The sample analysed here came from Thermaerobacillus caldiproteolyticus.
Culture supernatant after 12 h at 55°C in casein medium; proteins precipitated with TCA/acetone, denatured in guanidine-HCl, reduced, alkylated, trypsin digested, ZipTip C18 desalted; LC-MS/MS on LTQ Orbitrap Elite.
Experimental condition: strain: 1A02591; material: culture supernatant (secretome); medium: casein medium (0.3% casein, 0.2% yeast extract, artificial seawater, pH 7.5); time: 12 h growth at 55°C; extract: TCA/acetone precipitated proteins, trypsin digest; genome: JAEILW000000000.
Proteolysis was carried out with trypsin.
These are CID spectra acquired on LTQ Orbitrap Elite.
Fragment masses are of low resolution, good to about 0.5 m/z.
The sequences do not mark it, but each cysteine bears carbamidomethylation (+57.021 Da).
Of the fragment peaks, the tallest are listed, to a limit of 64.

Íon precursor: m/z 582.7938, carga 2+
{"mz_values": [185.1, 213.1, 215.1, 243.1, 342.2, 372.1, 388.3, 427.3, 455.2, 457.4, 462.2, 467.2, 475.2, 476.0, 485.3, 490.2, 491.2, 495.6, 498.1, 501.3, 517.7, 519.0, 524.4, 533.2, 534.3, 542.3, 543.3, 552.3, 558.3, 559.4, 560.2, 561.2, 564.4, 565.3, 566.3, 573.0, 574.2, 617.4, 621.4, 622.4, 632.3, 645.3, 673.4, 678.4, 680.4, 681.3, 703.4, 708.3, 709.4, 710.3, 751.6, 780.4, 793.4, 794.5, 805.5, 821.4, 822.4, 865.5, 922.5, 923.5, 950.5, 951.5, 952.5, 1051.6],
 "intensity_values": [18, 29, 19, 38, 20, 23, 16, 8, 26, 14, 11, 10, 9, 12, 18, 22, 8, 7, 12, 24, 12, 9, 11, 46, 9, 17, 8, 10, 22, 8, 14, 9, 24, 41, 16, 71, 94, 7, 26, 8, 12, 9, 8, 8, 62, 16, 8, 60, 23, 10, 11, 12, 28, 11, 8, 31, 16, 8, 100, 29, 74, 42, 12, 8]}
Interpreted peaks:
462.2	y4
533.2	y5 +A
680.4	y6 +F
793.4	y7 +L
922.5	y8 +E
1051.6	y9 +E
243.1	b2 +IE
372.1	b3 +E
485.3	b4 +L
632.3	b5 +F
703.4	b6 +A
467.2	b4-H2O
215.1	a2
574.2	precursor-H2O 2+
534.3	y5 13C
681.3	y6 13C
794.5	y7 13C
923.5	y8 13C
Sequences that fit:
* IEELFAEDAK: very strong, 99%
Elemental formula: C52H81N11O19; Mass error: +1.7 ppm; Backbone bonds with an ion: 6 of 9; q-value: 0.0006; Protein match: DegV family protein with EDD domain (HNR31_001382, A0A7V9Z5U9); Species: Thermaerobacillus caldiproteolyticus; Neutral mass: 1163.573 Da